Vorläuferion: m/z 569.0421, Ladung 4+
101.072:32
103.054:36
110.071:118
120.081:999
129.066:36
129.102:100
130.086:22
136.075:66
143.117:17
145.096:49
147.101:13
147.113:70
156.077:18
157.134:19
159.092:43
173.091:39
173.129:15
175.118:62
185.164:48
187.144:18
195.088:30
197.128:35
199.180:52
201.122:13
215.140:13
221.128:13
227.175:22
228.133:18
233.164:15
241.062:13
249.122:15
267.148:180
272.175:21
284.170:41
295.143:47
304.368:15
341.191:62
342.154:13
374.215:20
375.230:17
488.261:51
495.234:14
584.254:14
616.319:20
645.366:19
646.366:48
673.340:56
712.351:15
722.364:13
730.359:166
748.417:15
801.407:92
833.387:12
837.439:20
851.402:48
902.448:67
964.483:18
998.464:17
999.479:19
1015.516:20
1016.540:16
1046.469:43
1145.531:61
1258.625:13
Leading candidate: FFENLGHSNVILTAGGGAFGHK
Match probability: 99%
Chemical formula: C104H153N29O29
Calculated monoisotopic mass: 2272.1389 Da
Matched intensity: 77%
Bonds covered: 13 of 21
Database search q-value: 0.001
Measured neutral mass: 2272.139 Da
Peptide ends: one end was not made by the enzyme
Residues the ladder does not order: E3-N9, G17-A18
Peak assignments: 101.072 is internal AG-CO | 110.071 is Imm-H | 120.081 is Imm-F | 129.066 is internal AG | 129.102 is y1-H2O | 130.086 is y1-NH3 | 145.096 is internal TA-CO | 147.113 is y1 | 173.091 is internal TA | 187.144 is internal LT-CO | 195.088 is internal GH | 197.128 is internal LT-H2O | 199.180 is internal IL-CO | 215.140 is internal LT | 227.175 is internal IL | 228.133 is internal NL | 267.148 is a2 | 284.170 is y2 | 295.143 is b2 | 341.191 is y3 | 342.154 is internal FGH | 488.261 is y4 | 616.319 is y6 | 673.340 is y7 | 730.359 is y8 | 801.407 is y9 | 902.448 is y10 | 1015.516 is y11 | 1046.469 is b9 | 1145.531 is b10 | 1258.625 is b11

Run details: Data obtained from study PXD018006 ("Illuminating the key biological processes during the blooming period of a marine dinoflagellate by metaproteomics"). Species of origin: Prorocentrum donghaiense. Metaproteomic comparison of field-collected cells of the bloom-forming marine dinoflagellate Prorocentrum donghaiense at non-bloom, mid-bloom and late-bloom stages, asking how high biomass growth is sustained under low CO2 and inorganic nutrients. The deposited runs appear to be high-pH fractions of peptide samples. Conditions of this sample: material: cells (field phytoplankton); setting: coastal sea, dinoflagellate bloom area; extract: tryptic peptides, high-pH reversed-phase fraction. Proteolysis was carried out with trypsin. Mass spectrometer: Q Exactive HF. Fragmentation method: HCD.